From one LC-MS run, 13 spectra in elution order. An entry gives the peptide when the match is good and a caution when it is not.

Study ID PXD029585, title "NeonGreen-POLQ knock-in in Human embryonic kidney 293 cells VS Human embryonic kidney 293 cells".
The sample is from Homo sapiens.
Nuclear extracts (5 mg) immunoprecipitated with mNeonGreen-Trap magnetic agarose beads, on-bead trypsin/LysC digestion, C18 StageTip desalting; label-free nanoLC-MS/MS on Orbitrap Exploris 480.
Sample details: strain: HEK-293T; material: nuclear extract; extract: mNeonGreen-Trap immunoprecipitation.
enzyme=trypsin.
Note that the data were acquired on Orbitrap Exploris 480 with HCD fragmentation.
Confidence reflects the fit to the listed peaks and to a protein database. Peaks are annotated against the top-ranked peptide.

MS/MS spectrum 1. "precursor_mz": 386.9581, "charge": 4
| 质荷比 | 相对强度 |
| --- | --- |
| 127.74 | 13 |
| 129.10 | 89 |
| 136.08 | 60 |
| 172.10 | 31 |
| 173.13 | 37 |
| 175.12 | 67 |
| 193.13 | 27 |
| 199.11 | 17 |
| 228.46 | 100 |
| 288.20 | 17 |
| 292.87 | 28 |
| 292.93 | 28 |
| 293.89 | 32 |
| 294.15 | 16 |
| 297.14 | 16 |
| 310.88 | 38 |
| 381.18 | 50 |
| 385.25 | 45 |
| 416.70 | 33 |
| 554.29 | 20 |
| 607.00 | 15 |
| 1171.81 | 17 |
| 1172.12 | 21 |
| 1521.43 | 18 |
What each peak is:
m/z 175.12: y1 +R
m/z 288.20: y2 +L
m/z 385.25: y3 +P
m/z 193.13: y3(2+)
m/z 294.15: b5(2+)
m/z 381.18: b7(2+) +CA
m/z 416.70: b8(2+) +A
Putative IDs:
* HQLAHCAAAEKPLR | 90%
Formula: C66H109N23O18S
Share of listed intensity explained: 31%
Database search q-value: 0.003

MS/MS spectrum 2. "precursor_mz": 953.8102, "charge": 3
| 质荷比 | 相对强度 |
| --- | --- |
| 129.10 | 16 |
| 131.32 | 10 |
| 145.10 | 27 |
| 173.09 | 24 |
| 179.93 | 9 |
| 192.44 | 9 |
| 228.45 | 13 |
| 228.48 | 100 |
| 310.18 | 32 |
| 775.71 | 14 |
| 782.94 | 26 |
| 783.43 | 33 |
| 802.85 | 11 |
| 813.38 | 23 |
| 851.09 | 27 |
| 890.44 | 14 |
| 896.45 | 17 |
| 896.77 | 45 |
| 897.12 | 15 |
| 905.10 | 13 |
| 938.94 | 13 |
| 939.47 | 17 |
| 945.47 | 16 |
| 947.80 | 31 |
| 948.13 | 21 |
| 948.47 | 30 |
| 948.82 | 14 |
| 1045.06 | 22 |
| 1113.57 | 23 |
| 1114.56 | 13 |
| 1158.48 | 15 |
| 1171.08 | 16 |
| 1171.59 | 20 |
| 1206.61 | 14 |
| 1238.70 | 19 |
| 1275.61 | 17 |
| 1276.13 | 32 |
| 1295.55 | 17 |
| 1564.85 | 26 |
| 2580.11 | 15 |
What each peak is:
m/z 310.18: y2 +YK
m/z 1238.70: y10
m/z 1564.85: y13 +PTQ
m/z 782.94: y13(2+)
m/z 1045.06: y18(2+)
m/z 1113.57: y19(2+) +H
m/z 1171.08: y20(2+) +D
m/z 1206.61: y21(2+) +A
m/z 173.09: b2 +TA
m/z 1158.48: b12
m/z 1295.55: b13 +H
m/z 1275.61: b24(2+)
m/z 129.10: y1-18
m/z 802.85: b16-17(2+)
m/z 145.10: a2
m/z 947.80: prec-18(3+)
m/z 948.13: prec-17(3+)
Putative IDs:
* TASSTADHSATQHPTQPHRPSQLIYK | 90%
Formula: C122H191N39O41
Share of listed intensity explained: 41%
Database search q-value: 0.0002

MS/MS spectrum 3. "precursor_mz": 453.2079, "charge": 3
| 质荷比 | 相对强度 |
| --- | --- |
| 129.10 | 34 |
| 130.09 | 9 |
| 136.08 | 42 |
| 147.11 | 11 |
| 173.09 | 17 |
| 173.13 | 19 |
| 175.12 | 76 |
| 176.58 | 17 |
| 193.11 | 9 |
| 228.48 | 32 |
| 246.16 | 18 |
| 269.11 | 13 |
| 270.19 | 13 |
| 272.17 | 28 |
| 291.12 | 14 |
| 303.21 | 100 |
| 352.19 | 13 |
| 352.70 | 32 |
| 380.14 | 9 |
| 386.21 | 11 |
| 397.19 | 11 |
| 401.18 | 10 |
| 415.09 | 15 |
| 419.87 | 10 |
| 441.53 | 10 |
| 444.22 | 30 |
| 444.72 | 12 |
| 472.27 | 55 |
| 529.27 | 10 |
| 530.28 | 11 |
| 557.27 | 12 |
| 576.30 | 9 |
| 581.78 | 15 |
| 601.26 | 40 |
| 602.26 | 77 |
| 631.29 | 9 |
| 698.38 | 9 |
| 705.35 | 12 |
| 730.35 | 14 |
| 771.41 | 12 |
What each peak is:
m/z 175.12: y1 +R
m/z 272.17: y2 +P
m/z 576.30: b5
m/z 705.35: b6 +E
m/z 136.08: Y immonium
Putative IDs:
* LFESVECYDPR | 70%
* another sequence or form | 30%

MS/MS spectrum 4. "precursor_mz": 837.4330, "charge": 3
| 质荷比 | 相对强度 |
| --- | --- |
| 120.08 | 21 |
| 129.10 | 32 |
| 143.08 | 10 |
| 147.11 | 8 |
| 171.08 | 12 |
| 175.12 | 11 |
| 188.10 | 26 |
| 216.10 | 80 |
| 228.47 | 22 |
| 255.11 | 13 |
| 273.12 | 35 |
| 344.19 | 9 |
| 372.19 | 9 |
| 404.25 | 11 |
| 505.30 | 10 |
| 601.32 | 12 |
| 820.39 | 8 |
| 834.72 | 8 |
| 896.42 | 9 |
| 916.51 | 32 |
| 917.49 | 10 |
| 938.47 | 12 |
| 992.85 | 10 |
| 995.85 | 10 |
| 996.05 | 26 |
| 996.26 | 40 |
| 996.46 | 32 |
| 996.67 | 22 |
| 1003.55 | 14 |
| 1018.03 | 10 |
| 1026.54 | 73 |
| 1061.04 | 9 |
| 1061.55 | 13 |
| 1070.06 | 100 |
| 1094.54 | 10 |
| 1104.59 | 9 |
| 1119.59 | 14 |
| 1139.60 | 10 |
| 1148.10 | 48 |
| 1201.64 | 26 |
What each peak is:
m/z 147.11: y1 +K
m/z 404.25: y4 +SGL
m/z 505.30: y5 +T
m/z 916.51: y9
m/z 1003.55: y10 +S
m/z 1104.59: y11 +T
m/z 1201.64: y12 +P
m/z 601.32: y12(2+)
m/z 1026.54: y21(2+)
m/z 1070.06: y22(2+) +S
m/z 1119.59: y23(2+) +V
m/z 1148.10: y24(2+) +G
m/z 216.10: b2 +NT
m/z 273.12: b3 +G
m/z 372.19: b4 +V
m/z 129.10: y1-18
m/z 1018.03: y21-17(2+)
m/z 1061.04: y22-18(2+)
m/z 1061.55: y22-17(2+)
m/z 1139.60: y24-17(2+)
m/z 255.11: b3-18
m/z 188.10: a2
m/z 344.19: a4
Putative IDs:
* NTGVSPASRPSPGTPTSPSNLTSGLK | 90%
Formula: C105H176N32O39
Share of listed intensity explained: 69%
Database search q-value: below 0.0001

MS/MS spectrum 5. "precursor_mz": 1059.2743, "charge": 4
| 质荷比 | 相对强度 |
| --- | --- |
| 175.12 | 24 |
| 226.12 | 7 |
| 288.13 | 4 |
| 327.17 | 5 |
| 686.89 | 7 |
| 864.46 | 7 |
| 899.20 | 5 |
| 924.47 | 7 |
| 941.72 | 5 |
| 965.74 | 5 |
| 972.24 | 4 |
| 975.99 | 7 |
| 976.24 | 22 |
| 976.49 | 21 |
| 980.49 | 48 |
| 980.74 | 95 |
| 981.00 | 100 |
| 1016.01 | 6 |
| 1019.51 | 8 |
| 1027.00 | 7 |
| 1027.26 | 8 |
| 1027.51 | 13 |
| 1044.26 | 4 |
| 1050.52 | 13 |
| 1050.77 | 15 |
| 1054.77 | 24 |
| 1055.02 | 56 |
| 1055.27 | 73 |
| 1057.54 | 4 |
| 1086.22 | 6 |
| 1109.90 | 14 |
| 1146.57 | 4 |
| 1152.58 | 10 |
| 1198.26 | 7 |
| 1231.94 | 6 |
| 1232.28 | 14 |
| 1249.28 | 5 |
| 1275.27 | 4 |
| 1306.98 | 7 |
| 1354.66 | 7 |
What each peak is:
m/z 175.12: y1 +R
m/z 686.89: y11(2+)
m/z 864.46: y14(2+) +PEE
m/z 1019.51: y26(3+)
m/z 1086.22: y28(3+) +SI
m/z 1109.90: y29(3+) +A
m/z 1152.58: y30(3+) +Q
m/z 1198.26: y31(3+) +H
m/z 1231.94: y32(3+) +T
m/z 1306.98: y34(3+) +PQ
m/z 980.49: y34(4+)
m/z 288.13: a2
m/z 1054.77: prec-18(4+)
m/z 1055.02: prec-17(4+)
m/z 327.17: int. PQT
m/z 980.74: y34(4+) M+1
m/z 981.00: y34(4+) M+2
m/z 1055.27: prec-17(4+) M+1
m/z 1232.28: y32(3+) M+1
Putative IDs:
* EWPQTHQASISYTGPTERPPNEPEETPVQRPSLYRR | 90%
Formula: C185H281N55O60
Share of listed intensity explained: 75%
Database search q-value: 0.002

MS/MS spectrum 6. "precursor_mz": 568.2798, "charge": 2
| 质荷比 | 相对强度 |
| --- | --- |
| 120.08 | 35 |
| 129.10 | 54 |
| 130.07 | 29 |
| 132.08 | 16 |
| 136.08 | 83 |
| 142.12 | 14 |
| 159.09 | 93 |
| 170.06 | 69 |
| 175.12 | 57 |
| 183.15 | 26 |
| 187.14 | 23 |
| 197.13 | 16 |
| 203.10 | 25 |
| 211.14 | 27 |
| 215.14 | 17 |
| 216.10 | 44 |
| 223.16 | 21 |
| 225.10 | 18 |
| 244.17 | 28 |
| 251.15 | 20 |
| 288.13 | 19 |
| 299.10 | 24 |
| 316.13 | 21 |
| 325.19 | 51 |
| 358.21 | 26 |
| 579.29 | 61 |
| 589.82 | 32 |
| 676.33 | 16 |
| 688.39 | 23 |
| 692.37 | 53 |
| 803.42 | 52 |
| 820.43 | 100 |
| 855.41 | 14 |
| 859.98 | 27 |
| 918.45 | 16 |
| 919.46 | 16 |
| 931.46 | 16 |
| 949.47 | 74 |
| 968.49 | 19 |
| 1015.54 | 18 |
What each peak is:
m/z 175.12: y1 +R
m/z 579.29: y4 +FQE
m/z 692.37: y5 +I
m/z 820.43: y6 +Q
m/z 949.47: y7 +E
m/z 316.13: b2 +WE
m/z 931.46: y7-18
m/z 288.13: a2
m/z 120.08: F immonium
m/z 159.09: W immonium
Putative IDs:
* WEQIFQER | 99%
Formula: C52H74N14O15
Share of listed intensity explained: 38%
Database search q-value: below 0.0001

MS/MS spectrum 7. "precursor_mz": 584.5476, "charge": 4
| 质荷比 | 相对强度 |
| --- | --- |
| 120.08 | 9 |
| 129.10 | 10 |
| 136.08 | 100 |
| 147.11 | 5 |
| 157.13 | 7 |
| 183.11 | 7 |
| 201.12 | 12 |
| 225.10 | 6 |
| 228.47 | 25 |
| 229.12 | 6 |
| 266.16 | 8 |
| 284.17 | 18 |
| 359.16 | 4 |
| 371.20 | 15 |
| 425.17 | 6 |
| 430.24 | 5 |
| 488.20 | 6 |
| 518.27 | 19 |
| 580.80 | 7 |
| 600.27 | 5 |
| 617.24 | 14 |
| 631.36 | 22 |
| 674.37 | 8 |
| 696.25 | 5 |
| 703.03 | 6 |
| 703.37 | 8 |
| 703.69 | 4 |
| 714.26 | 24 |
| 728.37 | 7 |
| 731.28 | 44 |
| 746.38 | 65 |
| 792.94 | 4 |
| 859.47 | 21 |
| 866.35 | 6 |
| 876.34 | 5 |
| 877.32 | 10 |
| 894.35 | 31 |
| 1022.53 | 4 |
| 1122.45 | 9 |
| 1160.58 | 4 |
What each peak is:
m/z 674.37: y11(2+)
m/z 703.03: y18(3+)
m/z 229.12: b2 +EV
m/z 201.12: a2
m/z 120.08: F immonium
Putative IDs:
* EVSSSFDHVIKETTREMIAR | 60%
* another sequence or form | 40%
Likely co-fragmented peptide: KDDEENYLDLFSHK (3+), giving y1 147.11, y2 284.17, b3 359.16, y3 371.20, b4 488.20, y4 518.27, b5 617.24, y5 631.36, b6 731.28, y6 746.38, b7 894.35, y8 1022.53, b9 1122.45

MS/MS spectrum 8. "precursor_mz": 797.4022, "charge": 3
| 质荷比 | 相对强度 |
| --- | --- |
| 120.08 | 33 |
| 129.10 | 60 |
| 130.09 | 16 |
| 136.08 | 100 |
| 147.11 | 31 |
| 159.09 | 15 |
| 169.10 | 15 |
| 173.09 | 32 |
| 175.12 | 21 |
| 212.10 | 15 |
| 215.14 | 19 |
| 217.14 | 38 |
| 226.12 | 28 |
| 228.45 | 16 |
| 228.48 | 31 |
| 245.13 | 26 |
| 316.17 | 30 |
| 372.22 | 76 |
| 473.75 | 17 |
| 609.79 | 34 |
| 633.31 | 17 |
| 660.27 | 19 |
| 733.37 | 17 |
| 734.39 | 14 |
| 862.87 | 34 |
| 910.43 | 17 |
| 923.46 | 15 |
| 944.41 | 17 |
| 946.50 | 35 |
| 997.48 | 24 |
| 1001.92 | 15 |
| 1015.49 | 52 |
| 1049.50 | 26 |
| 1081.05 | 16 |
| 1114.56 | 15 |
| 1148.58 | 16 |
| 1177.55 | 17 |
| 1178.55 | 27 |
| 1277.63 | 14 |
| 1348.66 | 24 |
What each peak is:
m/z 147.11: y1 +K
m/z 372.22: y3 +PQ
m/z 946.50: y8
m/z 473.75: y8(2+)
m/z 1049.50: y9 +C
m/z 1148.58: y10 +V
m/z 1015.49: b9
m/z 1114.56: b10 +V
m/z 129.10: y1-18
m/z 130.09: y1-17
m/z 997.48: b9-18
m/z 215.14: a2
m/z 136.08: Y immonium
Putative IDs:
* EILKEADTDVQVCPNYSIPQK | 90%
Formula: C104H168N26O36S
Share of listed intensity explained: 45%
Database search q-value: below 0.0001

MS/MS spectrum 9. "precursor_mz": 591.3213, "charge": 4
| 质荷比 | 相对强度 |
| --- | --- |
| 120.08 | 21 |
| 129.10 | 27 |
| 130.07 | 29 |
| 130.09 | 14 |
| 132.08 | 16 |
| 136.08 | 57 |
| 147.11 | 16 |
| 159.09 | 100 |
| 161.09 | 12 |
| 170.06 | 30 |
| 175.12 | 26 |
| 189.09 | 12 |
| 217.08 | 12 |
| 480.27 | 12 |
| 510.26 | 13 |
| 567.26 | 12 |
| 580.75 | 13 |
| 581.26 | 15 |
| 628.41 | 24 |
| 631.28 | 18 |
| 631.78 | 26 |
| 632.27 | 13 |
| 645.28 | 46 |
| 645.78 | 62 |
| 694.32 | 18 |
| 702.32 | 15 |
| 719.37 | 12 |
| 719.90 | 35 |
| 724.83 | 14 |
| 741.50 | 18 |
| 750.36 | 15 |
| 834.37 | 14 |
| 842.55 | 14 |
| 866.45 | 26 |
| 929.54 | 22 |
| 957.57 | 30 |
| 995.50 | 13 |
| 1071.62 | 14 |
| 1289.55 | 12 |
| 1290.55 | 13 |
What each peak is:
m/z 175.12: y1 +R
m/z 929.54: y8
m/z 719.90: y13(2+)
m/z 480.27: y13(3+)
m/z 694.32: b7-18
Putative IDs:
* HSEISASLVPPSLDPSLTLKDR | 60%
* another sequence or form | 40%

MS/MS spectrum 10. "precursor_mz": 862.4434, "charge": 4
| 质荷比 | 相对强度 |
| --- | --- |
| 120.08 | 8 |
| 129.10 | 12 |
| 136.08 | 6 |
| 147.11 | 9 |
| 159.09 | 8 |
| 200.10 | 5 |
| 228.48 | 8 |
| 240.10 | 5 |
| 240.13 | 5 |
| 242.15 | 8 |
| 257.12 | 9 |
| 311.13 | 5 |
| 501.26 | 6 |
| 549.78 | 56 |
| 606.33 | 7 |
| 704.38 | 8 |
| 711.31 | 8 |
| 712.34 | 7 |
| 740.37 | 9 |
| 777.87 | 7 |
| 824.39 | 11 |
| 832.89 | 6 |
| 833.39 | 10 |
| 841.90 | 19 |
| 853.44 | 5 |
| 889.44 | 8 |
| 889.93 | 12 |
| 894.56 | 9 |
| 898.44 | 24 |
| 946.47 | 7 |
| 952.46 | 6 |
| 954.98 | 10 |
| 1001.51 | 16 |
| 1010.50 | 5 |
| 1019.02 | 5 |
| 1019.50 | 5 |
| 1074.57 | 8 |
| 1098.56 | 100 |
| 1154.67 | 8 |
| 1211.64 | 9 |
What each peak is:
m/z 147.11: y1 +K
m/z 1001.51: y8
m/z 501.26: y8(2+)
m/z 1098.56: y9 +P
m/z 549.78: y9(2+)
m/z 1211.64: y10 +L
m/z 606.33: y10(2+)
m/z 712.34: b11(2+)
m/z 777.87: b12(2+) +M
m/z 841.90: b13(2+) +Q
m/z 898.44: b14(2+) +L
m/z 954.98: b15(2+) +L
m/z 129.10: y1-18
m/z 240.13: b2-17
m/z 120.08: b2-18(2+)
m/z 853.44: b7-17
m/z 832.89: b13-18(2+)
m/z 833.39: b13-17(2+)
m/z 889.44: b14-18(2+)
m/z 889.93: b14-17(2+)
m/z 946.47: b15-17(2+)
m/z 1010.50: b16-17(2+)
m/z 200.10: int. QA
m/z 242.15: int. QL
m/z 257.12: int. QQ
m/z 711.31: int. PPEQQM
m/z 136.08: Y immonium
Putative IDs:
* QKEVQKENEFYMQLLQQALPPEQQMLQK | 90%
Formula: C152H244N40O47S2
Share of listed intensity explained: 80%
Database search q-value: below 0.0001

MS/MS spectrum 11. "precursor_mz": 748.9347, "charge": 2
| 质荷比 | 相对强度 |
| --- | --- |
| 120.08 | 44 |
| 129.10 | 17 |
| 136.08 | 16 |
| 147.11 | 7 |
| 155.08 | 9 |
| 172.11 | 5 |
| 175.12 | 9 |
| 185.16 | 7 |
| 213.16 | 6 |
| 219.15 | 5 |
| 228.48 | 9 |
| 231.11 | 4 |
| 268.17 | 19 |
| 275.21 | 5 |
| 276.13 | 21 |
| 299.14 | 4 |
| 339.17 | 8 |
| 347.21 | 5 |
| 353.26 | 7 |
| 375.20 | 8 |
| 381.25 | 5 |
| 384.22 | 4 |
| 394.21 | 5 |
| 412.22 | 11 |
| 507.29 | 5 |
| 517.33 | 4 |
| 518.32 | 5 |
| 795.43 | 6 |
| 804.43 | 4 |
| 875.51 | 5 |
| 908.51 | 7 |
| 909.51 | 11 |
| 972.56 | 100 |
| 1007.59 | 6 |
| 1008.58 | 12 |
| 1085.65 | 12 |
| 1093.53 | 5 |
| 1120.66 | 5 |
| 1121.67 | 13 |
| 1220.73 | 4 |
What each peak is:
m/z 175.12: y1 +R
m/z 875.51: y9
m/z 972.56: y10 +P
m/z 1085.65: y11 +I
m/z 299.14: b4
m/z 412.22: b5 +L
m/z 394.21: b5-18
m/z 507.29: b6-18
m/z 384.22: a5
m/z 155.08: int. PG
m/z 268.17: int. PGL
m/z 381.25: int. PGLI
m/z 120.08: F immonium
Putative IDs:
* GSPGLIPGGALALAFR | 90%
Formula: C69H113N19O18
Share of listed intensity explained: 52%
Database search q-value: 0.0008

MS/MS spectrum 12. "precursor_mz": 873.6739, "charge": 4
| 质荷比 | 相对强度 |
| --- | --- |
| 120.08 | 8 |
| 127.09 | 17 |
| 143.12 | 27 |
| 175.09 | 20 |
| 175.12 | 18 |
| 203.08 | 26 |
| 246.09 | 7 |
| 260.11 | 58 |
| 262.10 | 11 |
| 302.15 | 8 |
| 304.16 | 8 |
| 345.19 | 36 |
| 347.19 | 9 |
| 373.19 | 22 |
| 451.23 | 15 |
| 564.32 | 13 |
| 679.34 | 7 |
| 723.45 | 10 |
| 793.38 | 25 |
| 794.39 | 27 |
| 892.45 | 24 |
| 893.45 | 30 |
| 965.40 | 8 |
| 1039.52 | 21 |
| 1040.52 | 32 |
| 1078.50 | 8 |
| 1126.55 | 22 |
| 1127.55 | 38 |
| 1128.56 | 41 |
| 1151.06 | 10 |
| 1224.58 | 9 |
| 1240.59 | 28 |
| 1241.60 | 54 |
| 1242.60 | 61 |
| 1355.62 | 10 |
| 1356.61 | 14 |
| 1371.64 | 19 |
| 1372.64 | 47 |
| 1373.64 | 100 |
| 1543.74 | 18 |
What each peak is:
m/z 175.12: y1 +R
m/z 965.40: y9
m/z 1078.50: y10 +L
m/z 1126.55: y29(3+)
m/z 1151.06: b20(2+)
m/z 120.08: F immonium
Putative IDs:
* GGEDLRQDQRVEQLFQVMNGILAQDSACSQR | 60%
* another sequence or form | 40%

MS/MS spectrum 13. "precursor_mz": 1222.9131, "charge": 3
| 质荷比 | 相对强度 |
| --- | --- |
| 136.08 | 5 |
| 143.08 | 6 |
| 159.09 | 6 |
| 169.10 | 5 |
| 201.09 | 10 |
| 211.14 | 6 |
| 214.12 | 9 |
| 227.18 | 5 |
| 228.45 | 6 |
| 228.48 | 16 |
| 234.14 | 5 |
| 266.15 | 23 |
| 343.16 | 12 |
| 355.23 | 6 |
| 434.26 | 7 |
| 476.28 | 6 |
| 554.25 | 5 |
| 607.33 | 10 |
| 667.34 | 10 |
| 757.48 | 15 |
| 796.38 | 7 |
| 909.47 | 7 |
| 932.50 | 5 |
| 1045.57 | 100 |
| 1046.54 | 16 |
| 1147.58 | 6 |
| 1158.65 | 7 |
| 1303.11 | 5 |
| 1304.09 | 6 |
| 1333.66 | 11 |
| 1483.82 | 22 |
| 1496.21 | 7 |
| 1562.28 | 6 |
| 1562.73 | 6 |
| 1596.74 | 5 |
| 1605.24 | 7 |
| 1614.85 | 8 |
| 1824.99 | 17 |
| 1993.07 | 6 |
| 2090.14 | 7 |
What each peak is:
m/z 554.25: y4
m/z 667.34: y5 +I
m/z 796.38: y6 +E
m/z 909.47: y7 +I
m/z 1562.73: y27(2+)
m/z 143.08: b2 +AA
m/z 214.12: b3 +A
m/z 343.16: b4 +E
m/z 136.08: Y immonium
Putative IDs:
* AAAEISMGTEVSEEDICNILHLCTQVIEISEYR | 90%
Formula: C155H252N40O56S3
Share of listed intensity explained: 15%
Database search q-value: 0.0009